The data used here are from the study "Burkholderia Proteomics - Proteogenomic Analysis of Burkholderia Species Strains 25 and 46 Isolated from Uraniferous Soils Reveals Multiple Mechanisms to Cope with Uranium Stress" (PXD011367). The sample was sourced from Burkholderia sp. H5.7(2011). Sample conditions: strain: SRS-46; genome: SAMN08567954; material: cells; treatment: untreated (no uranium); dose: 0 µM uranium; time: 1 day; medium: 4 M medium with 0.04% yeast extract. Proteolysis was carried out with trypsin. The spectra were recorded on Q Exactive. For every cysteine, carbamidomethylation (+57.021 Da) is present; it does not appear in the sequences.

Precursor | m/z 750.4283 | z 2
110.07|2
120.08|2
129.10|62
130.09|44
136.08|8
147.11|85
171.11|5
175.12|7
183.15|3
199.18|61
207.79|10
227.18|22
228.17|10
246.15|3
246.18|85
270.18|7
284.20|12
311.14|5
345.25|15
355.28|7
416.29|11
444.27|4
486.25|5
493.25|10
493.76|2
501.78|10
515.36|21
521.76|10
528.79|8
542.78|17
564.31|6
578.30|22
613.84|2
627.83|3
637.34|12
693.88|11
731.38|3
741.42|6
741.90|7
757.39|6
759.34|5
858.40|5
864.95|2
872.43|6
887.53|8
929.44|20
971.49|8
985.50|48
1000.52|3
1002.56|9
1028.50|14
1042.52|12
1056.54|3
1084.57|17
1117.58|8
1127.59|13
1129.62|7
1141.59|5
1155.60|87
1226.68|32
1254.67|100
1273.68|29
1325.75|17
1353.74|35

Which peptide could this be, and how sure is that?
  LIGVDDRTDVAVVK (almost certain, 99%)

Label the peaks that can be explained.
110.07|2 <?>
120.08|2 <?>
129.10|62 <y1-H2O>
130.09|44 <y1-NH3>
136.08|8 <?>
147.11|85 <y1>
171.11|5 <IG internal>
175.12|7 <?>
183.15|3 <?>
199.18|61 <a2>
207.79|10 <?>
227.18|22 <b2>
228.17|10 <y2-H2O>
246.15|3 <?>
246.18|85 <y2>
270.18|7 <IGV internal>
284.20|12 <b3>
311.14|5 <?>
345.25|15 <y3>
355.28|7 <?>
416.29|11 <y4>
444.27|4 <y8^2+>
486.25|5 <?>
493.25|10 <b9^2+>
493.76|2 <?>
501.78|10 <y9^2+>
515.36|21 <y5>
521.76|10 <?>
528.79|8 <?>
542.78|17 <b10^2+>
564.31|6 <?>
578.30|22 <b11^2+>
613.84|2 <?>
627.83|3 <b12^2+>
637.34|12 <y12^2+>
693.88|11 <y13^2+>
731.38|3 <?>
741.42|6 <precursor-H2O^2+>
741.90|7 <?>
757.39|6 <?>
759.34|5 <?>
858.40|5 <?>
864.95|2 <?>
872.43|6 <?>
887.53|8 <y8>
929.44|20 <?>
971.49|8 <?>
985.50|48 <b9>
1000.52|3 <?>
1002.56|9 <y9>
1028.50|14 <?>
1042.52|12 <?>
1056.54|3 <?>
1084.57|17 <b10>
1117.58|8 <y10>
1127.59|13 <?>
1129.62|7 <?>
1141.59|5 <?>
1155.60|87 <b11>
1226.68|32 <a12>
1254.67|100 <b12>
1273.68|29 <y12>
1325.75|17 <a13>
1353.74|35 <b13>

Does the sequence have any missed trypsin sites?
Uncut after R7; total 1.

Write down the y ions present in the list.
y1, y2, y3, y4, y5, y8, y9, y10, y12 and y13.

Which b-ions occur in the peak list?
b2, b3, b9, b10, b11, b12 and b13.

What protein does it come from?
Probable periplasmic serine endoprotease DegP-like (WS90_12875, A0A103ZNU1, Burkholderia cepacia), residues 164 to 177; it is shared, with other genes numbering 18.